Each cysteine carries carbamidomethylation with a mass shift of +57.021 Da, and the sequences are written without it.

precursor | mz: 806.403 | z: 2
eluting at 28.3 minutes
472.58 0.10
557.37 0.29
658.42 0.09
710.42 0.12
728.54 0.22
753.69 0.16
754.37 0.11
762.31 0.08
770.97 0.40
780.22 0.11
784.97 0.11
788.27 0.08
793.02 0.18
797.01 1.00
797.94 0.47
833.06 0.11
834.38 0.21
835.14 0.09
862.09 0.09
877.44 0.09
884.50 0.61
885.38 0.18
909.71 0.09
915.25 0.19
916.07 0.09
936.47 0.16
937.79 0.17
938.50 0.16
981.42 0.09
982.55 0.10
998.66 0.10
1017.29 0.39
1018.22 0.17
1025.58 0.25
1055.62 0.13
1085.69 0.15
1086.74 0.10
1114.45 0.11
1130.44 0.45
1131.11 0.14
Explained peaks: {"y5": 557.37, "y6": 658.42, "y8": 884.50, "y9": 998.66, "y10": 1085.69, "b7": 728.54, "b10": 1055.62, "b7-H2O": 710.42, "b9-H2O": 936.47, "p-H2O++": 797.01, "y8 M+1": 885.38, "y10 M+1": 1086.74}
First choice: NLADLSNPETPLGDR, probability 0.90
Elemental formula: C67H110N20O26
Calculated monoisotopic mass: 1610.7900 Da
Share of listed intensity explained: 39%
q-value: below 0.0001
Stretches of unproven order: N1-L5, P8-E9, P11-R15

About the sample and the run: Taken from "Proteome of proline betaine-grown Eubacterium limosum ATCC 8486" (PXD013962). Species of origin: Eubacterium limosum. The sample: strain: ATCC 8486; material: cells; medium: defined medium with 50 mM proline betaine; treatment: growth substrate proline betaine. The protease used was trypsin. Spectra from Orbitrap Fusion. Low-resolution MS/MS; allow 0.5 m/z on fragment masses.